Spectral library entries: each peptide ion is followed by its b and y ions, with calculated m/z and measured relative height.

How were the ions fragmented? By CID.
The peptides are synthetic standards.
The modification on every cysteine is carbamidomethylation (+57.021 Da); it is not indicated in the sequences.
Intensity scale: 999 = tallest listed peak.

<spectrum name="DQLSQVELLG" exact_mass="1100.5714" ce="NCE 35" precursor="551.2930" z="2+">
<peaks>
<pt mz="189.123" intensity="129" label="y(2)+"/>
<pt mz="244.093" intensity="89" label="b(2)+"/>
<pt mz="302.207" intensity="138" label="y(3)+"/>
<pt mz="357.177" intensity="151" label="b(3)+"/>
<pt mz="431.250" intensity="565" label="y(4)+"/>
<pt mz="444.209" intensity="122" label="b(4)+"/>
<pt mz="530.318" intensity="430" label="y(5)+"/>
<pt mz="572.267" intensity="233" label="b(5)+"/>
<pt mz="658.377" intensity="91" label="y(6)+"/>
<pt mz="671.336" intensity="788" label="b(6)+"/>
<pt mz="745.409" intensity="164" label="y(7)+"/>
<pt mz="800.378" intensity="285" label="b(7)+"/>
<pt mz="858.493" intensity="51" label="y(8)+"/>
<pt mz="913.463" intensity="999" label="b(8)+"/>
<pt mz="986.552" intensity="8" label="y(9)+"/>
<pt mz="1026.547" intensity="1" label="b(9)+"/>
</peaks>
</spectrum>

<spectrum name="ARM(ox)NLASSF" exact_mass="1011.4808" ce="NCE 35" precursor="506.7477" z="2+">
<peaks>
<pt mz="166.086" intensity="321" label="y(1)+"/>
<pt mz="228.146" intensity="36" label="b(2)+"/>
<pt mz="245.116" intensity="7" label="b(4)++"/>
<pt mz="253.118" intensity="497" label="y(2)+"/>
<pt mz="337.176" intensity="27" label="b(6)++"/>
<pt mz="340.150" intensity="367" label="y(3)+"/>
<pt mz="375.181" intensity="79" label="b(3)+"/>
<pt mz="380.692" intensity="67" label="b(7)++"/>
<pt mz="411.187" intensity="235" label="y(4)+"/>
<pt mz="424.208" intensity="641" label="b(8)++"/>
<pt mz="471.229" intensity="45" label="y(8)++"/>
<pt mz="489.224" intensity="636" label="b(4)+"/>
<pt mz="524.271" intensity="24" label="y(5)+"/>
<pt mz="602.308" intensity="383" label="b(5)+"/>
<pt mz="638.314" intensity="16" label="y(6)+"/>
<pt mz="673.345" intensity="999" label="b(6)+"/>
<pt mz="760.377" intensity="740" label="b(7)+"/>
<pt mz="785.350" intensity="34" label="y(7)+"/>
<pt mz="847.409" intensity="437" label="b(8)+"/>
</peaks>
</spectrum>

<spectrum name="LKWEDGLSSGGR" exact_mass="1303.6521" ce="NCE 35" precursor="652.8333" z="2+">
<peaks>
<pt mz="232.140" intensity="3" label="y(2)+"/>
<pt mz="242.186" intensity="143" label="b(2)+"/>
<pt mz="288.659" intensity="2" label="y(6)++"/>
<pt mz="289.162" intensity="17" label="y(3)+"/>
<pt mz="317.169" intensity="4" label="y(7)++"/>
<pt mz="365.182" intensity="4" label="b(6)++"/>
<pt mz="374.683" intensity="2" label="y(8)++"/>
<pt mz="376.194" intensity="53" label="y(4)+"/>
<pt mz="421.724" intensity="1" label="b(7)++"/>
<pt mz="428.266" intensity="135" label="b(3)+"/>
<pt mz="463.226" intensity="175" label="y(5)+"/>
<pt mz="465.240" intensity="5" label="b(8)++"/>
<pt mz="532.244" intensity="31" label="y(10)++"/>
<pt mz="557.308" intensity="59" label="b(4)+"/>
<pt mz="576.310" intensity="44" label="y(6)+"/>
<pt mz="596.291" intensity="206" label="y(11)++"/>
<pt mz="633.331" intensity="654" label="y(7)+"/>
<pt mz="672.335" intensity="379" label="b(5)+"/>
<pt mz="729.357" intensity="14" label="b(6)+"/>
<pt mz="748.358" intensity="248" label="y(8)+"/>
<pt mz="842.441" intensity="73" label="b(7)+"/>
<pt mz="877.401" intensity="292" label="y(9)+"/>
<pt mz="929.473" intensity="25" label="b(8)+"/>
<pt mz="1016.505" intensity="12" label="b(9)+"/>
<pt mz="1063.480" intensity="999" label="y(10)+"/>
<pt mz="1073.526" intensity="10" label="b(10)+"/>
<pt mz="1130.548" intensity="7" label="b(11)+"/>
<pt mz="1191.575" intensity="5" label="y(11)+"/>
</peaks>
</spectrum>

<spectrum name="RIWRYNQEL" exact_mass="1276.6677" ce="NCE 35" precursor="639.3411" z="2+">
<peaks>
<pt mz="261.145" intensity="15" label="y(2)+"/>
<pt mz="270.192" intensity="52" label="b(2)+"/>
<pt mz="306.690" intensity="56" label="b(4)++"/>
<pt mz="388.222" intensity="53" label="b(5)++"/>
<pt mz="389.203" intensity="70" label="y(3)+"/>
<pt mz="445.243" intensity="225" label="b(6)++"/>
<pt mz="456.272" intensity="162" label="b(3)+"/>
<pt mz="503.246" intensity="19" label="y(4)+"/>
<pt mz="509.272" intensity="280" label="b(7)++"/>
<pt mz="561.291" intensity="26" label="y(8)++"/>
<pt mz="573.794" intensity="999" label="b(8)++"/>
<pt mz="612.373" intensity="135" label="b(4)+"/>
<pt mz="666.309" intensity="27" label="y(5)+"/>
<pt mz="775.436" intensity="35" label="b(5)+"/>
<pt mz="822.410" intensity="47" label="y(6)+"/>
<pt mz="889.479" intensity="18" label="b(6)+"/>
<pt mz="1008.490" intensity="250" label="y(7)+"/>
<pt mz="1017.538" intensity="2" label="b(7)+"/>
<pt mz="1121.574" intensity="251" label="y(8)+"/>
<pt mz="1146.580" intensity="2" label="b(8)+"/>
</peaks>
</spectrum>